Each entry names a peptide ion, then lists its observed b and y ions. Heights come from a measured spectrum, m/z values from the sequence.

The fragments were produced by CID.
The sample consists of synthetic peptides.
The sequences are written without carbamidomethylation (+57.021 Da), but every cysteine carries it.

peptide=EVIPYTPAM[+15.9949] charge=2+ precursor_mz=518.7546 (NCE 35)
166.053 <12.0>[y1] 229.118 <16.0>[b2] 237.090 <2.0>[y2] 334.143 <42.0>[y3] 342.202 <29.0>[b3] 435.191 <20.0>[y4]
439.255 <2.0>[b4] 598.254 <2.0>[y5] 602.318 <12.0>[b5] 695.307 <100.0>[y6] 703.366 <41.0>[b6] 808.391 <2.0>[y7]
871.456 <14.0>[b8]

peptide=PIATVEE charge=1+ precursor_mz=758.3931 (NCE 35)
277.103 <6.0>[y2] 282.181 <34.9>[b3] 376.171 <4.8>[y3] 383.229 <43.4>[b4] 477.219 <15.7>[y4] 482.297 <63.9>[b5]
548.256 <21.7>[y5] 611.340 <100.0>[b6] 661.340 <1.2>[y6]

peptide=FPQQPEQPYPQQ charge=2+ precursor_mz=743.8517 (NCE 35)
372.188 <63.0>[y3] 373.187 <7.0>[b3] 501.246 <15.0>[b4] 535.251 <3.0>[y4] 598.298 <8.0>[b5] 632.304 <39.0>[y5]
727.341 <19.0>[b6] 760.362 <5.0>[y6] 855.400 <38.0>[b7] 952.452 <1.0>[b8] 986.458 <14.0>[y8] 1114.516 <4.0>[y9]
1115.516 <100.0>[b9] 1212.568 <2.0>[b10] 1340.627 <12.0>[b11]

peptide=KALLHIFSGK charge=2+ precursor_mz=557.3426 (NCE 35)
200.139 <4.0>[b2] 204.134 <8.0>[y2] 276.163 <4.0>[y5++] 282.187 <7.0>[b5++] 291.166 <21.0>[y3] 313.223 <15.0>[b3]
338.729 <10.0>[b6++] 344.692 <6.0>[y6++] 401.235 <13.0>[y7++] 412.263 <6.0>[b7++] 426.307 <48.0>[b4] 438.235 <48.0>[y4]
455.779 <13.0>[b8++] 457.777 <21.0>[y8++] 484.290 <9.0>[b9++] 493.295 <86.0>[y9++] 551.319 <42.0>[y5] 563.366 <12.0>[b5]
676.450 <37.0>[b6] 688.378 <92.0>[y6] 801.462 <52.0>[y7] 823.519 <29.0>[b7] 910.551 <20.0>[b8] 914.546 <62.0>[y8]
967.572 <24.0>[b9] 985.583 <100.0>[y9]

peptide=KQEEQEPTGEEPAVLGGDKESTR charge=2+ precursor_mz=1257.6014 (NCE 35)
363.199 <4.0>[y3] 492.241 <3.0>[y4] 515.246 <5.0>[b4] 620.336 <56.0>[y5] 643.305 <6.0>[b5] 735.363 <5.0>[y6]
744.370 <3.0>[y14++] 772.347 <24.0>[b6] 772.881 <7.0>[y15++] 792.385 <10.0>[y7] 833.402 <1.0>[b15++] 849.406 <42.0>[y8]
869.400 <1.0>[b7] 871.931 <6.0>[y17++] 962.490 <50.0>[y9] 970.448 <6.0>[b8] 1000.482 <2.0>[y19++] 1011.984 <2.0>[b19++]
1027.469 <4.0>[b9] 1061.559 <16.0>[y10] 1065.003 <10.0>[y20++] 1076.506 <6.0>[b20++] 1129.525 <10.0>[y21++] 1132.596 <13.0>[y11]
1156.512 <19.0>[b10] 1170.546 <2.0>[b22++] 1193.554 <10.0>[y22++] 1229.648 <100.0>[y12] 1285.554 <35.0>[b11] 1358.691 <31.0>[y13]
1453.644 <5.0>[b13] 1487.734 <5.0>[y14] 1544.755 <15.0>[y15] 1552.713 <19.0>[b14] 1645.803 <3.0>[y16] 1665.797 <20.0>[b15]
1722.818 <3.0>[b16] 1742.856 <81.0>[y17] 1779.840 <3.0>[b17] 1871.898 <7.0>[y18] 1894.866 <28.0>[b18]

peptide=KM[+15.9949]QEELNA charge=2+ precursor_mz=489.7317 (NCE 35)
204.098 <23.0>[y2] 276.138 <3.0>[b2] 317.182 <11.0>[y3] 388.186 <23.0>[b6++] 404.196 <5.0>[b3] 445.208 <100.0>[b7++]
446.225 <59.0>[y4] 533.239 <9.0>[b4] 575.267 <3.0>[y5] 662.281 <37.0>[b5] 703.326 <3.0>[y6] 775.365 <60.0>[b6]
889.408 <3.0>[b7]

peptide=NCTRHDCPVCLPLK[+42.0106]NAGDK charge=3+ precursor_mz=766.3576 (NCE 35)
262.140 <1.0>[y2] 275.081 <2.0>[b2] 319.161 <2.0>[y3] 335.148 <2.0>[b5++] 376.129 <2.0>[b3] 390.198 <2.0>[y4]
392.661 <6.0>[b6++] 442.745 <16.0>[y8++] 472.677 <15.0>[b7++] 499.287 <6.0>[y9++] 504.241 <9.0>[y5] 521.203 <8.0>[b8++]
532.230 <5.0>[b4] 570.737 <28.0>[b9++] 579.303 <6.0>[y10++] 650.753 <50.0>[b10++] 669.289 <7.0>[b5] 674.347 <16.0>[y6]
677.363 <25.0>[y12++] 707.295 <65.0>[b11++] 755.821 <11.0>[b12++] 757.379 <100.0>[y13++] 784.315 <13.0>[b6] 787.431 <8.0>[y7]
812.363 <9.0>[b13++] 814.892 <3.0>[y14++] 883.422 <4.0>[y15++] 884.484 <95.0>[y8] 897.416 <14.0>[b14++] 944.346 <16.0>[b7]
954.437 <5.0>[b15++] 961.472 <6.0>[y16++] 989.956 <11.0>[b16++] 997.568 <17.0>[y9] 1011.996 <8.0>[y17++] 1018.467 <7.0>[b17++]
1075.980 <13.0>[b18++] 1092.011 <10.0>[y18++] 1140.467 <10.0>[b9] 1157.598 <25.0>[y10] 1256.667 <4.0>[y11] 1353.719 <6.0>[y12]
1413.582 <5.0>[b11]

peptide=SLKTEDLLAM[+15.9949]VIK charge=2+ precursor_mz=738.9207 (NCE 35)
260.197 <3.0>[y2] 329.218 <7.0>[b3] 359.265 <7.0>[y3] 394.213 <2.0>[b7++] 430.266 <12.0>[b4] 486.274 <1.0>[b9++]
506.301 <12.0>[y4] 524.291 <1.0>[y9++] 559.309 <14.0>[b5] 577.338 <30.0>[y5] 609.326 <5.0>[b11++] 638.863 <100.0>[y11++]
665.868 <2.0>[b12++] 674.336 <46.0>[b6] 690.422 <22.0>[y6] 695.405 <3.0>[y12++] 787.420 <11.0>[b7] 803.506 <50.0>[y7]
900.504 <18.0>[b8] 918.533 <31.0>[y8] 971.541 <11.0>[b9] 1047.575 <34.0>[y9] 1118.576 <7.0>[b10] 1148.623 <80.0>[y10]
1217.645 <9.0>[b11] 1276.718 <6.0>[y11] 1330.729 <12.0>[b12]